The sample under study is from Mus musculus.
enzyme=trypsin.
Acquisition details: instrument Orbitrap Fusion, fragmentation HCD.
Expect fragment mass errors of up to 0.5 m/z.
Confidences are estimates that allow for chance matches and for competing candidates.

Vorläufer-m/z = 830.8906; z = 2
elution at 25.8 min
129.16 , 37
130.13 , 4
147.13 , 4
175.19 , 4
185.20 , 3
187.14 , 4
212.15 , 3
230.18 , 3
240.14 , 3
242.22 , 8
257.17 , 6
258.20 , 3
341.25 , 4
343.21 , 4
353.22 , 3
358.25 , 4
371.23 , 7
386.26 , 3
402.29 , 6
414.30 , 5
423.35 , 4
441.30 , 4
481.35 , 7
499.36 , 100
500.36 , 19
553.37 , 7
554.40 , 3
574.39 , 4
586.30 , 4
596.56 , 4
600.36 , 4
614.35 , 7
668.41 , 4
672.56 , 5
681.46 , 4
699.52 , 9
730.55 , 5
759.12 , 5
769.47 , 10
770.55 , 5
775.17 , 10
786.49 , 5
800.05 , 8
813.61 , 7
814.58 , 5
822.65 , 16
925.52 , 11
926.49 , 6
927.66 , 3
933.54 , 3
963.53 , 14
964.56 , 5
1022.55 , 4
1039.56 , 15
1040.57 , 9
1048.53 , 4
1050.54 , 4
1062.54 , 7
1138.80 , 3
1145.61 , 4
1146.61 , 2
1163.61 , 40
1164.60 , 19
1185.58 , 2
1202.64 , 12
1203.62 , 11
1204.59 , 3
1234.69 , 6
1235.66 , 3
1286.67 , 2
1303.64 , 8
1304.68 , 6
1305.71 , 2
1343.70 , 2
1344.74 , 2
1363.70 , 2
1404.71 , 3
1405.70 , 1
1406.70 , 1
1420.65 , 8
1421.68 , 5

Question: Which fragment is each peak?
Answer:
147.13: y1
553.37: y4
668.41: y5
769.47: y6
925.52: y8
1039.56: y9
1202.64: y10
1303.64: y11
1404.71: y12
129.16: b2
257.17: b3
358.25: b4
1022.55: y9-NH3
1185.58: y10-NH3
1286.67: y11-NH3
240.14: b3-NH3
341.25: b4-NH3
441.30: b5-H2O
770.55: y6 13C
926.49: y8 13C
1040.57: y9 13C
1203.62: y10 13C
1304.68: y11 13C
1405.70: y12 13C

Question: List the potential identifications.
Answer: AGQTTYNGVTDCFRK
Reliability: very high, 99%